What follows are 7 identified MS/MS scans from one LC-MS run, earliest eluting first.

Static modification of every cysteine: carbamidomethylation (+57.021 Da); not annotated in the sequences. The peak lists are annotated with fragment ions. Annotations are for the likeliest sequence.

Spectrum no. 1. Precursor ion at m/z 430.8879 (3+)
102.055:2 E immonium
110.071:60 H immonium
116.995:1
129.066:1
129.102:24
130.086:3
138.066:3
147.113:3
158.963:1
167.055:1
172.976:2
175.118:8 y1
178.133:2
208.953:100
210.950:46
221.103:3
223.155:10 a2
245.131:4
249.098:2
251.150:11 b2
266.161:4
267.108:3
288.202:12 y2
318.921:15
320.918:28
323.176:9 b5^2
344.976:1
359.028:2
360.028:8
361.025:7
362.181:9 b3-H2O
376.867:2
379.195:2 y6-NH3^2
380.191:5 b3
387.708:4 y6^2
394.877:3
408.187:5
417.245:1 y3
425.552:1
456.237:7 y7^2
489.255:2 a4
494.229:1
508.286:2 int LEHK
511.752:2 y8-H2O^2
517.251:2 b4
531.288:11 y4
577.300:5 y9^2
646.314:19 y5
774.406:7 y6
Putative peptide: HLEHKDNELR
Assignment confidence: 99%
Chemical formula: C54H87N19O18
Error: -4.5 ppm
Explained intensity: 41%
Neutral mass: 1289.642 Da
Order not fixed by the main ion series: none

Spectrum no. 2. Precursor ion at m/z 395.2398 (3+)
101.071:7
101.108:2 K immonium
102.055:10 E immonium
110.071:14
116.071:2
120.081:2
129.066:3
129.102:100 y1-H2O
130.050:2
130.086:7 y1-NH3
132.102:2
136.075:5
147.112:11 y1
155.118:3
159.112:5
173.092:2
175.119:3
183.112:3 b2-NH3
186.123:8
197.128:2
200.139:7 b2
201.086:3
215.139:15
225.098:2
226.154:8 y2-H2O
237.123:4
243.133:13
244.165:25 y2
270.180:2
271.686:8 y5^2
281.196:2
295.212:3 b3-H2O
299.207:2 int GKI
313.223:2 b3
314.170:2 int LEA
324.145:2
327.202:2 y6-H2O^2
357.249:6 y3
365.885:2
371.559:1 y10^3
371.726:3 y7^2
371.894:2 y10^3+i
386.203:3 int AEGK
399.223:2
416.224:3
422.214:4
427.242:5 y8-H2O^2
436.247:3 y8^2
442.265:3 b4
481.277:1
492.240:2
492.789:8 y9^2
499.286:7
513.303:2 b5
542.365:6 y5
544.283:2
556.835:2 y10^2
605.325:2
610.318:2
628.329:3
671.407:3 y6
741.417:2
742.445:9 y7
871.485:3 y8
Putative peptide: AKLEAEGKIPK
Assignment confidence: 99%
Chemical formula: C53H94N14O16
Error: +0.3 ppm
Explained intensity: 65%
Neutral mass: 1182.698 Da
Order not fixed by the main ion series: G7-K8

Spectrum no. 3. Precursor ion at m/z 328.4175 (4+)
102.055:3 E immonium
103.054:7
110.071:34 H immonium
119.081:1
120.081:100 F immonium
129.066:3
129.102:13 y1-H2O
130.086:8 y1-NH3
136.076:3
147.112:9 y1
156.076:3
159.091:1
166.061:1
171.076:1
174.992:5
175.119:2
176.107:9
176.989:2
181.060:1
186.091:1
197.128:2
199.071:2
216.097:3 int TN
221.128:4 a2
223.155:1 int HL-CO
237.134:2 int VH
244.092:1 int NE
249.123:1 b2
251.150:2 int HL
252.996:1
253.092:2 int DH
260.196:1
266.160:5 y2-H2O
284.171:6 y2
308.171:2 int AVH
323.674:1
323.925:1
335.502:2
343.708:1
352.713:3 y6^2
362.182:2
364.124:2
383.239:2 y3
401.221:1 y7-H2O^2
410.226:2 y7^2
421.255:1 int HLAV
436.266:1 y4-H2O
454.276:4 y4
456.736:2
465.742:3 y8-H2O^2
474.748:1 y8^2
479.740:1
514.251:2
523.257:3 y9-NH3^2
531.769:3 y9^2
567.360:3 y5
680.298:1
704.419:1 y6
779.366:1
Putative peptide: FTNEDHLAVHK
Assignment confidence: 99%
Chemical formula: C58H87N17O18
Error: -0.5 ppm
Explained intensity: 78%
Neutral mass: 1309.641 Da
Order not fixed by the main ion series: F1-T2

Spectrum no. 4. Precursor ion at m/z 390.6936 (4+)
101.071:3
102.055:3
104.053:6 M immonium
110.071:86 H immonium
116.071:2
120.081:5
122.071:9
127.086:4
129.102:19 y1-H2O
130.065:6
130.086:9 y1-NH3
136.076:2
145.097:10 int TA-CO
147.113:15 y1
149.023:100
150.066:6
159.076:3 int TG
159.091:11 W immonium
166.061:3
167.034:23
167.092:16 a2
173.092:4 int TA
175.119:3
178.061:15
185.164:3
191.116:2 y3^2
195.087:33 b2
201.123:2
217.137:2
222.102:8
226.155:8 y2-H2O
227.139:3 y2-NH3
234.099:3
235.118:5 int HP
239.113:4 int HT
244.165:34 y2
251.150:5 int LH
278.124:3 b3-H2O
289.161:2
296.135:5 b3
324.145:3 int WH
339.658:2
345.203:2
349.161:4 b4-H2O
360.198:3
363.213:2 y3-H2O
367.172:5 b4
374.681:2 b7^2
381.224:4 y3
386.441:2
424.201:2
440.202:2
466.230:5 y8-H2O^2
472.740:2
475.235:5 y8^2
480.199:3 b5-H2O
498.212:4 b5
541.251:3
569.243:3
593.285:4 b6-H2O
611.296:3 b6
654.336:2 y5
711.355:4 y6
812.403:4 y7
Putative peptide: GHTAMLHTGSWHPK
Assignment confidence: 99%
Chemical formula: C69H102N22O18S
Error: -0.7 ppm
Explained intensity: 60%
Neutral mass: 1558.745 Da
Order not fixed by the main ion series: G1-H2, S10-W11

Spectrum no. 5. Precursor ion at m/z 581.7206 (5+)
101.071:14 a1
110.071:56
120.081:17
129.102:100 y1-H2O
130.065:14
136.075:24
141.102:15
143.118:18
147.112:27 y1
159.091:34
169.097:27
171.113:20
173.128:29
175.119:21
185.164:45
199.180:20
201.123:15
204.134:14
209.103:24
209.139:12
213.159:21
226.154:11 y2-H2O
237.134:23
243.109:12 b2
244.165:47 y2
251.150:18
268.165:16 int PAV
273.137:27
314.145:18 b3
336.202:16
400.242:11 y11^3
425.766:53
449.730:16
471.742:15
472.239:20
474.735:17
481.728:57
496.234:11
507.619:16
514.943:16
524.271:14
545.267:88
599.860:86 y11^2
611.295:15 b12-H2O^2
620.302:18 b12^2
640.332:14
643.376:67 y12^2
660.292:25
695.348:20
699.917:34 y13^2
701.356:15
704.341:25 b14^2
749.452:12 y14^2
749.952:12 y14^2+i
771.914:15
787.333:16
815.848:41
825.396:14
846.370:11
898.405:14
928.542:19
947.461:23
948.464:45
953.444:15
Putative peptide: QNAPPKGTDTQTPAVLSPSKTQATLKPK
Assignment confidence: 90%
Chemical formula: C126H214N36O42
Error: -1.7 ppm
Explained intensity: 32%
Neutral mass: 2903.567 Da
Order not fixed by the main ion series: Q1-N2, P4-T12, P13-A14, P18-K26
Probably mixed in: LGGEAHSM[Oxidation]VWDPSGER/3 at m/z 581.93, with 171.113 b2; 175.119 y1; 545.267 y5; 660.292 y6; 846.370 y7; 898.405 b9

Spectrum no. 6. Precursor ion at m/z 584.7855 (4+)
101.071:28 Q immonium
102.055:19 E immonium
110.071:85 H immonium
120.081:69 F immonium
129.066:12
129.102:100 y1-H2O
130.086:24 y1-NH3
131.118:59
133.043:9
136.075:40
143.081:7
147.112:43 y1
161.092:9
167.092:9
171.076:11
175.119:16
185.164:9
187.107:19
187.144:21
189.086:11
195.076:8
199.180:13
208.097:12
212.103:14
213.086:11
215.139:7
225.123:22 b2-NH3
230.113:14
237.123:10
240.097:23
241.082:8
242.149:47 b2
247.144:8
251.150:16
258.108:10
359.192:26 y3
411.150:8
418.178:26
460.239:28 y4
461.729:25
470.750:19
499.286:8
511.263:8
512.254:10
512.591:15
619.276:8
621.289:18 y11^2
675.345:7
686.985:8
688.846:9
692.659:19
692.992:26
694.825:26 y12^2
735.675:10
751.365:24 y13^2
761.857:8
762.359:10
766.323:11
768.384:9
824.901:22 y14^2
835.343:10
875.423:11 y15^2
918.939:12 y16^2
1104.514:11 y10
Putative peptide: LQQESTFLFHGNKTEDTPDK via the M+1 peak
Assignment confidence: 90%
Chemical formula: C102H155N27O36
Explained intensity: 49%
Neutral mass: 2335.113 Da (M+1 peak)
Order not fixed by the main ion series: L1-Q2, Q3-E4, G11-D16, P18-D19

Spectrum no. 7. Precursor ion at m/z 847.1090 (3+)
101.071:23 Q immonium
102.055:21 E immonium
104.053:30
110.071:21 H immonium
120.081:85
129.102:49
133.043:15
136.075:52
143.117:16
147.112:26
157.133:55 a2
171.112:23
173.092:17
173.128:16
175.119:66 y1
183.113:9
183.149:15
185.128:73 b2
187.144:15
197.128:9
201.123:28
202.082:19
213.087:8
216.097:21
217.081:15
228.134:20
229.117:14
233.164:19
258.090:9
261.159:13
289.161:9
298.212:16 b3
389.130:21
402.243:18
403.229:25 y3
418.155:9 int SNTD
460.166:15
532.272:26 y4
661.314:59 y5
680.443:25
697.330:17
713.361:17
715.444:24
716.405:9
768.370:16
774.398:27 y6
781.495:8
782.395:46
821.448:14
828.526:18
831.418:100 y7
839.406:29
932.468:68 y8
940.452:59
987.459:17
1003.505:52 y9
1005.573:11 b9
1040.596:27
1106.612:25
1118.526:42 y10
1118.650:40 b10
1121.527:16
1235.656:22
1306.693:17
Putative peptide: ALLDQLHTLLSNTDATGLEEIDR via the M+1 peak
Assignment confidence: 90%
Chemical formula: C108H180N30O40
Explained intensity: 42%
Neutral mass: 2538.305 Da (M+1 peak)
Order not fixed by the main ion series: A1-L2, D4-L9, S11-T13, I21-D22

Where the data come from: Sample species: Homo sapiens. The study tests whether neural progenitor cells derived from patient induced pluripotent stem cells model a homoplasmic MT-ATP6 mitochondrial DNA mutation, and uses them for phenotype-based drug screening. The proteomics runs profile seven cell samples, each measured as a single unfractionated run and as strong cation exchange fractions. The sample: method: strong cation exchange fractionation; extract: strong cation exchange peptide fraction; fraction: SCX fraction X. The sample was digested using trypsin. Fragmented using HCD.